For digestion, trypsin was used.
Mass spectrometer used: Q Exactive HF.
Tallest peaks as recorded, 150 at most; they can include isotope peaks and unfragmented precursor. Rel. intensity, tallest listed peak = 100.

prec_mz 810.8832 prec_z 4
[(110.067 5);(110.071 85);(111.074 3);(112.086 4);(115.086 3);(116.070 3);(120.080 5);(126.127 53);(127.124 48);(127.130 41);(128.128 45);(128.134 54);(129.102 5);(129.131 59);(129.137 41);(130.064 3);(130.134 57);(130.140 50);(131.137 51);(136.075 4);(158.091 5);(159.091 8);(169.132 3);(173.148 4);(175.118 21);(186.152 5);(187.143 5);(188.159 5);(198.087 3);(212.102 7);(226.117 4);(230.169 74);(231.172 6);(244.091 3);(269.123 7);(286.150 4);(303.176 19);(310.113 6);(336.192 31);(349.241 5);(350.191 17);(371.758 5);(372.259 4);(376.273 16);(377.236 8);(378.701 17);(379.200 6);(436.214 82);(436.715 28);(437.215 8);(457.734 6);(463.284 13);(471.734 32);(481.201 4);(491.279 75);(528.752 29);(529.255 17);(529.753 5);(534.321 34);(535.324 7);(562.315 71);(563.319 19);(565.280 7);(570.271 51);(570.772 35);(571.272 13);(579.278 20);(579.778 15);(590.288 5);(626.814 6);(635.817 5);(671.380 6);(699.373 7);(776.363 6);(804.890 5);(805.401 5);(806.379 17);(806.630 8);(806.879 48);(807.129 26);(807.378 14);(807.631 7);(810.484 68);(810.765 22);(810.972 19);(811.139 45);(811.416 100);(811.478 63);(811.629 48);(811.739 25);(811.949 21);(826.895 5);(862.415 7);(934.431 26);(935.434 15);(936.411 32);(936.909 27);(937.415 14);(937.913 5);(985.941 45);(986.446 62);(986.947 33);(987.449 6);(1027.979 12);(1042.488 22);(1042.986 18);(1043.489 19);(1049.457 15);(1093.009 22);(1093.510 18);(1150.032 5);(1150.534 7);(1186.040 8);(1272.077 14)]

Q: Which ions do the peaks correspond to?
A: 110.07 immonium H | 111.07 immonium H 13C | 112.09 immonium R-17 | 120.08 immonium F | 126.13 reporter | 127.12 reporter | 127.13 reporter | 128.13 reporter | 128.13 reporter | 129.13 reporter | 129.14 reporter | 130.13 reporter | 130.14 reporter | 131.14 reporter | 158.09 y1-17 | 159.09 immonium W | 175.12 y1 | 230.17 intact tag | 231.17 intact tag 13C | 244.09 int GDA | 286.15 y2-17 | 303.18 y2 | 310.11 int HGD | 349.24 a1 | 350.19 b4^2 | 377.24 b1 | 378.70 b5^2 | 379.20 b5^2 13C | 436.21 b6^2 | 436.72 b6^2 13C | 437.22 b6^2 13C2 | 463.28 a2 | 471.73 b7^2 | 491.28 b2 | 528.75 b8^2 | 529.26 b8^2 13C | 529.75 b8^2 13C2 | 534.32 a3 | 535.32 a3 13C | 562.32 b3 | 563.32 b3 13C | 570.27 b9-18^2 | 570.77 b9-18^2 13C | 571.27 b9-18^2 13C2 | 579.28 b9^2 | 579.78 b9^2 13C | 590.29 y5 | 626.81 b10-18^2 | 635.82 b10^2 | 671.38 a4 | 699.37 b4 | 776.36 y6 | 804.89 y12^2 | 806.38 precursor-18^4 | 806.63 precursor-17^4 | 934.43 y8 | 935.43 y8 13C | 936.41 y14^2 | 936.91 y14^2 13C | 937.42 y14^2 13C2 | 937.91 y14^2 13C3 | 985.94 y15^2 | 986.45 y15^2 13C | 986.95 y15^2 13C2 | 987.45 y15^2 13C3 | 1042.49 y16^2 | 1042.99 y16^2 13C | 1043.49 y16^2 13C2 | 1049.46 y9 | 1093.01 y17^2 | 1093.51 y17^2 13C | 1150.03 y18^2 | 1150.53 y18^2 13C

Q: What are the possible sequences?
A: [TMT6plex]-FNAHGDANTIVC[Methylthio]NSK[TMT6plex]DDGTWGTEQR (confidence 99%)

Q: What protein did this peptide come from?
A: Galectin-1 (Lgals1, P11762, Rattus norvegicus), residues 50 to 74.